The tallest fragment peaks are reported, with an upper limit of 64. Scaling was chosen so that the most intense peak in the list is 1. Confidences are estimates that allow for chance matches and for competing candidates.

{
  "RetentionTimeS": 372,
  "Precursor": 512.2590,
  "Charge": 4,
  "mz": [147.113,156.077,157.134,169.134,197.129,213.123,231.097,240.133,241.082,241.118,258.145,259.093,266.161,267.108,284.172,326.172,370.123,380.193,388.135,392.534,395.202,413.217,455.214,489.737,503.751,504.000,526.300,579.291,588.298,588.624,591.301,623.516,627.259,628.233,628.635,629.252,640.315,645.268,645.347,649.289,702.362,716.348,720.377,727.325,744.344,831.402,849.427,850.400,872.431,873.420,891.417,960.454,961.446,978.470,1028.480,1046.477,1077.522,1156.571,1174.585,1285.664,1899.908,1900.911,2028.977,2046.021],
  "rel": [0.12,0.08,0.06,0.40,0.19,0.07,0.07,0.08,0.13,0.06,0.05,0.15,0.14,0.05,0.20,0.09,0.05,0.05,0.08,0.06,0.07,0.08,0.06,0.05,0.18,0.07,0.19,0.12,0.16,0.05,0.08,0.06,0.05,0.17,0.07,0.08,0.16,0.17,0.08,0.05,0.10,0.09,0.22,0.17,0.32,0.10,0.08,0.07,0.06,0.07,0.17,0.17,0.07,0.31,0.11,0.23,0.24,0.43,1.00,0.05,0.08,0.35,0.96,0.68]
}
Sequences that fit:
#1 KEEEEVKPVEEGHLEHK, 99%
Modifications: none | Molecular formula: C88H140N24O32 | Theoretical neutral mass: 2045.0065 Da | Bond coverage: 12 of 16 | Protein: PH domain-containing protein (SMACR_00211, A0A8S9A1B3) | Protein positions: 71-87 | Order taken from the database: K1-E2, G12-H13
Peak identities:
- y1, 147.113
- int(PV-CO), 169.134
- int(PV), 197.129
- int(EE-CO), 231.097
- b2-H2O, 240.133
- int(EE-H2O), 241.082
- b2-NH3, 241.118
- b2, 258.145
- int(EE), 259.093
- y2-H2O, 266.161
- int(EH), 267.108
- y2, 284.172
- int(PVE), 326.172
- int(EEE-H2O), 370.123
- int(HLE), 380.193
- int(EEE), 388.135
- y3-H2O, 395.202
- y3, 413.217
- int(PVEE), 455.214
- y8++, 489.737
- y4, 526.300
- y10-NH3++, 579.291
- b15+++, 588.298
- b5-H2O, 627.259
- b5, 645.268
- y5-H2O, 645.347
- y6-H2O, 702.362
- a6, 716.348
- y6, 720.377
- b6-NH3, 727.325
- b6, 744.344
- y7-H2O, 831.402
- y7, 849.427
- b7, 872.431
- b15-NH3++, 873.420
- y8-H2O, 960.454
- y8-NH3, 961.446
- y8, 978.470
- y9, 1077.522
- y10-H2O, 1156.571
- y10, 1174.585
- y11-NH3, 1285.664
- b16, 1899.908
- y16-NH3, 1900.911
- p, 2046.021

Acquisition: The sample under study is from Sordaria macrospora. Conditions of this sample: strain: R19027 (wild type); genotype: wild type; genome: PRJNA391581; material: mycelium; time: 7 days; medium: BMM liquid medium; method: trypsin digestion, pH 8. For digestion, trypsin was used.